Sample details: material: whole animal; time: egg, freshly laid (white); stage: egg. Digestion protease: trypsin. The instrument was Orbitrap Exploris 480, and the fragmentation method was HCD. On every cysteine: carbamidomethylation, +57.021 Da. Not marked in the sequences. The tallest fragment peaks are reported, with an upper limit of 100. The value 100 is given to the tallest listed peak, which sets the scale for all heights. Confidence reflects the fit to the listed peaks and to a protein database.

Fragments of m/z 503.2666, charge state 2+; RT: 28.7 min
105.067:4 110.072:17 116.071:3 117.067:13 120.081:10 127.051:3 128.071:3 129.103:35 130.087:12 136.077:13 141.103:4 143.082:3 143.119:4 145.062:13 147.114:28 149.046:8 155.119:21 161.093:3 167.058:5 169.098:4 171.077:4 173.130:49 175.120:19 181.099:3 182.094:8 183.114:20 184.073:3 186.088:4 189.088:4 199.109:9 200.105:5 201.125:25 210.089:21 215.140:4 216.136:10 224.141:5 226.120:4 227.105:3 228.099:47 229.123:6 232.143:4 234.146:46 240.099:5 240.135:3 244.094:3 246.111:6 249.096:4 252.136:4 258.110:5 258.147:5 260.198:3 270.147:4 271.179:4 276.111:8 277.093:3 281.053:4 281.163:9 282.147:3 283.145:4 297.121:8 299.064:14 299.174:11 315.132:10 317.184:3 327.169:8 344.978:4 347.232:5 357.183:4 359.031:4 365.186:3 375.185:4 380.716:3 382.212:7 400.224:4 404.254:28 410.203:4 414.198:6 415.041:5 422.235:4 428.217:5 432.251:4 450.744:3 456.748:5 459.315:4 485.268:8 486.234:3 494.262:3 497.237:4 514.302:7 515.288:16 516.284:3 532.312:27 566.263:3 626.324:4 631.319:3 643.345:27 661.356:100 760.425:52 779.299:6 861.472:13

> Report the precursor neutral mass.
The value is 1004.519 Da, the product of (m/z − 1.00728) and 2.

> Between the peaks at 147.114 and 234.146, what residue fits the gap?
Gap: 87.032 | Match: serine (S) | Residue mass: 87.032

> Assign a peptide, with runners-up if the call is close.
GSTVEQGISK
Match confidence: firm
Other possibilities: none

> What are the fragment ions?
117.067 (a2+), 127.051 (b2-H2O+), 129.103 (y1-H2O+), 130.087 (y1-NH3+), 145.062 (b2+), 147.114 (y1+), 161.093 (internal ST-CO), 171.077 (internal ST-H2O), 173.130 (internal TV-CO), 183.114 (internal TV-H2O), 186.088 (internal QG), 189.088 (internal ST), 201.125 (internal TV), 216.136 (y2-H2O+), 228.099 (b3-H2O+), 234.146 (y2+), 240.099 (internal EQ-H2O), 246.111 (b3+), 258.110 (internal EQ), 258.147 (y5-NH3++), 297.121 (internal EQG-H2O), 299.174 (internal QGI), 315.132 (internal EQG), 327.169 (b4-H2O+), 347.232 (y3+), 380.716 (y7++), 404.254 (y4+), 414.198 (internal VEQG), 422.235 (y8-H2O++), 428.217 (internal EQGI), 494.262 (prec-H2O++), 514.302 (y5-H2O+), 515.288 (y5-NH3+), 532.312 (y5+), 643.345 (y6-H2O+), 661.356 (y6+), 760.425 (y7+), 861.472 (y8+)